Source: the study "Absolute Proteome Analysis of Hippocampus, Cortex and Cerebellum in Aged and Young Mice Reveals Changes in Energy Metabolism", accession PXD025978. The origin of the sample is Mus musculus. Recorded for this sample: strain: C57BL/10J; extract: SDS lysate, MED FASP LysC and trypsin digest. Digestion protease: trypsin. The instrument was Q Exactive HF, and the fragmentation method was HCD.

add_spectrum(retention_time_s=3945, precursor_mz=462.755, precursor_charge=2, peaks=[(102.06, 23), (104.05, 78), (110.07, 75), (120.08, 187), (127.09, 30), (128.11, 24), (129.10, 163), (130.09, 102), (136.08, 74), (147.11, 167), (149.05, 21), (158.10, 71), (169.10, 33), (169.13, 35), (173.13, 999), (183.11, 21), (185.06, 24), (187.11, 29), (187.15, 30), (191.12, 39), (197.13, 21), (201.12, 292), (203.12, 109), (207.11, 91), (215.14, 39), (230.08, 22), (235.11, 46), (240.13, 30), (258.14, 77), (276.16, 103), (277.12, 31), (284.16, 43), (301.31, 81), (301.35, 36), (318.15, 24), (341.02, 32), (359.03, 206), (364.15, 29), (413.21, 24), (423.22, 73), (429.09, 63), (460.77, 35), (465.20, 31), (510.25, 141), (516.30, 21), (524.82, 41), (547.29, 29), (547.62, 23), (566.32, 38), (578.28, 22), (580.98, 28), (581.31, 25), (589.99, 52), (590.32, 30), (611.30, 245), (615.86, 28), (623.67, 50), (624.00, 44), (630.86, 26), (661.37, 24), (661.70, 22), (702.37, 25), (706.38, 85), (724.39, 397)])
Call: SLLTSFEK
P(correct): 99%
Formula: C42H69N9O14 | Calculated monoisotopic mass: 923.4964 Da | Share of listed intensity explained: 66% | Bonds covered: 6 of 7 | Species: Mus musculus | Measured neutral mass: 923.495 Da | Order taken from the database: S1-L2
Assigned peaks: 147.11 y1; 276.16 y2; 423.22 y3; 510.25 y4; 611.30 y5; 724.39 y6; 201.12 b2; 129.10 y1-H2O; 130.09 y1-NH3; 258.14 y2-H2O; 706.38 y6-H2O; 183.11 b2-H2O; 173.13 a2; 187.15 int(LT-CO); 197.13 int(LT-H2O); 207.11 int(SF-CO); 215.14 int(LT); 235.11 int(SF); 277.12 int(FE); 364.15 int(SFE); 465.20 int(TSFE); 102.06 Imm-E; 120.08 Imm-F